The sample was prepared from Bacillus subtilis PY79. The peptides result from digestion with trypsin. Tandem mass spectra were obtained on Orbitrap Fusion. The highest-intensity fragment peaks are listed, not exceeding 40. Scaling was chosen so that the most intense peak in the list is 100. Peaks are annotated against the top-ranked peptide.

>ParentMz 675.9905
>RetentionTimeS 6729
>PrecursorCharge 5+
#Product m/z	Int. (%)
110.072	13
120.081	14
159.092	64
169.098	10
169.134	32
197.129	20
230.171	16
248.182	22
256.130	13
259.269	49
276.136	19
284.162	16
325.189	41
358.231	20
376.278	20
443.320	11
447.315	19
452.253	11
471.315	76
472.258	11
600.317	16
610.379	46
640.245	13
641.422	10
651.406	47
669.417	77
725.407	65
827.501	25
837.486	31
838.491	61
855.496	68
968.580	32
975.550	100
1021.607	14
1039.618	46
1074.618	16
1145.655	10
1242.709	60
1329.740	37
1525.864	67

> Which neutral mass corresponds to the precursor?
That works out to 3374.916 Da: (m/z − 1.00728) × 5.

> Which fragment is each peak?
  376.278 y1
  447.315 y2
  610.379 y3
  725.407 y4
  838.491 y5
  975.550 y6
  1074.618 y7
  1145.655 y8
  1242.709 y9
  1329.740 y10
  1525.864 y12
  358.231 b2
  471.315 b3
  669.417 b5
  855.496 b6
  968.580 b7
  1039.618 b8
  651.406 b5-18
  837.486 b6-18
  1021.607 b8-18
  443.320 a3
  641.422 a5
  827.501 a6
  169.098 int(AP)
  169.134 int(PV-28)
  197.129 int(PV)
  256.130 int(SPA)
  276.136 int(QF)
  284.162 int(PVS)
  325.189 int(PVQ)
  452.253 int(PVSPA)
  472.258 int(TWLA)
  600.317 int(PVQFQ)
  110.072 H immonium
  120.081 F immonium
  159.092 W immonium
  230.171 intact tag

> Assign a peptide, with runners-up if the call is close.
(+229.16)-GALPTWLAPVQFQVIPVSPAVHLDYAK(+229.16) (0.99)

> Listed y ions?
y1, y2, y3, y4, y5, y6, y7, y8, y9, y10 and y12.

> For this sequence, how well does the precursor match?
The calculated m/z comes out at 675.9905, for an error of 0.0 ppm.

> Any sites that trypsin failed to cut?
Missed cleavages: none.